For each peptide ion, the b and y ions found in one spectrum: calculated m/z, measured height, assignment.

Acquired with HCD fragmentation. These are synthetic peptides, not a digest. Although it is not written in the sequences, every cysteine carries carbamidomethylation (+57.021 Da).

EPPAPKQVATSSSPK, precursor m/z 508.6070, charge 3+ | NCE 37
147.113	13	y1
227.103	5	b2
244.166	100	y2
303.658	1	y6^2
331.198	21	y3
418.230	16	y4
505.262	43	y5
516.788	14	y10^2
565.314	46	y11^2
600.833	10	y12^2
606.309	83	y6
649.359	13	y13^2
677.346	64	y7
776.415	40	y8
904.473	45	y9
1032.568	8	y10
1129.621	13	y11

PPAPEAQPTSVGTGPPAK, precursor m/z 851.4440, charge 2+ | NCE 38
147.113	9	y1
195.113	39	b2
218.150	5	y2
266.150	59	b3
315.203	36	y3
363.203	7	b4
412.255	100	y4
469.277	43	y5
492.245	19	b5
506.277	3	y11^2
563.282	17	b6
570.325	18	y6
627.346	37	y7
691.341	51	b7
718.873	6	y15^2
726.414	9	y8
754.391	2	y16^2
802.918	2	y17^2
813.446	12	y9
889.441	8	b9
914.494	7	y10
976.473	11	b10
1011.547	76	y11
1075.542	6	b11
1132.563	2	b12
1139.605	4	y12
1210.643	9	y13
1290.632	8	b14
1339.685	4	y14
1436.738	11	y15
1507.775	2	y16

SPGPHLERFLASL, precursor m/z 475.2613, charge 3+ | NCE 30
110.071	9	imm. H
132.102	100	y1
185.092	8	b2
219.134	38	y2
437.730	10	b8^2
543.309	12	y9^2
567.806	26	b10^2
589.309	15	b6
603.325	85	b11^2
620.346	16	y11^2
646.841	41	b12^2
668.872	25	y12^2
835.467	18	y7
948.551	11	y8

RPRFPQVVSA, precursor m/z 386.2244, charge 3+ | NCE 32
177.087	36	y2
205.635	1	b3^2
279.169	4	b4^2
327.695	5	b5^2
391.725	100	b6^2
441.259	69	b7^2
490.793	28	b8^2
534.309	9	b9^2
557.331	1	b4
782.442	7	b6
881.510	7	b7

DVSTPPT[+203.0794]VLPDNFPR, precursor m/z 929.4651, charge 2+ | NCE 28
215.103	26	b2
272.172	3	y2
302.135	4	b3
403.182	1	b4
419.240	1	y3
533.283	23	y4
728.378	100	y11^2
745.363	43	y6
858.447	28	y7
957.515	7	y8
1358.695	5	y10
1455.748	28	y11

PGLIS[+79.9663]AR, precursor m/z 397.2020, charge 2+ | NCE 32
155.081	100	b2
175.119	32	y1
246.156	29	y2
268.166	29	b3
413.154	5	y3
639.323	2	y5
696.344	9	y6

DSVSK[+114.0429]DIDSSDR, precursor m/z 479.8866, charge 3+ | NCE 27
175.119	13	y1
203.066	29	b2
232.609	2	y4^2
290.122	2	y5^2
290.146	3	y2
302.135	5	b3
373.669	2	b6^2
377.178	18	y3
389.167	2	b4
464.210	59	y4
525.247	20	y8^2
568.763	78	y9^2
579.237	100	y5
618.297	27	y10^2
631.305	3	b5
661.813	4	y11^2
692.321	21	y6
746.332	22	b6
807.348	41	y7
1049.486	3	y8

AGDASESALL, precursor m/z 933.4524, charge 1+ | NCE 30
244.093	100	b3
245.186	28	y2
315.130	61	b4
402.162	59	b5
531.205	51	b6
618.237	45	b7
689.274	95	b8
802.358	51	b9